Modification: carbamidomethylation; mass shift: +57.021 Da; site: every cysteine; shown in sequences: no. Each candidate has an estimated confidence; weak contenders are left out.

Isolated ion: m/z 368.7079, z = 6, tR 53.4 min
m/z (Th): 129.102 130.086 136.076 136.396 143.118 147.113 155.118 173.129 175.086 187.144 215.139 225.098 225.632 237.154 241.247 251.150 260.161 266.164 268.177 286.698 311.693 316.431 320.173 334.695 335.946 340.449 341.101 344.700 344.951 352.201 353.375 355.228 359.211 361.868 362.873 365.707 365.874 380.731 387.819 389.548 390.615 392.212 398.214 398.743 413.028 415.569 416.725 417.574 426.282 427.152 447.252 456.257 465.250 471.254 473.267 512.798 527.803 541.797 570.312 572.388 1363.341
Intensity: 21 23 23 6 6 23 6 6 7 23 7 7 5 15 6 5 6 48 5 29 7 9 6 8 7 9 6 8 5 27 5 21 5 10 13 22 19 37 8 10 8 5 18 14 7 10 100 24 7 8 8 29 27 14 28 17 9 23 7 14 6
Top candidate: YRQLRDLHTLDSHVRGIK
Assignment confidence: near certain, 99%
Could also be: none
Modified residues: none
Molecular formula: C96H159N33O27
Intensity explained: 64%
Backbone bonds with an ion: 11 of 17
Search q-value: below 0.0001
Observed mass: 2206.204 Da
Order not fixed by the main ion series: Y1-R2, Q3-R5, V14-I17
Fragment matches:
m/z 147.113: y1
m/z 572.388: y5
m/z 286.698: y5^2
m/z 355.228: y6^2
m/z 237.154: y6^3
m/z 398.743: y7^2
m/z 266.164: y7^3
m/z 456.257: y8^2
m/z 512.798: y9^2
m/z 320.173: b2
m/z 359.211: b5^2
m/z 416.725: b6^2
m/z 473.267: b7^2
m/z 541.797: b8^2
m/z 471.254: b11^3
m/z 129.102: y1-18
m/z 130.086: y1-17
m/z 447.252: y8-18^2
m/z 365.707: prec-18^6
m/z 365.874: prec-17^6
m/z 187.144: internal TL-28
m/z 215.139: internal TL
m/z 225.098: internal SH
m/z 251.150: internal LH
m/z 352.201: internal LHT
m/z 426.282: internal VRGI
m/z 136.076: imm Y

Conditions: Proteins were subjected to digestion with trypsin. These are HCD spectra acquired on Orbitrap Exploris 480.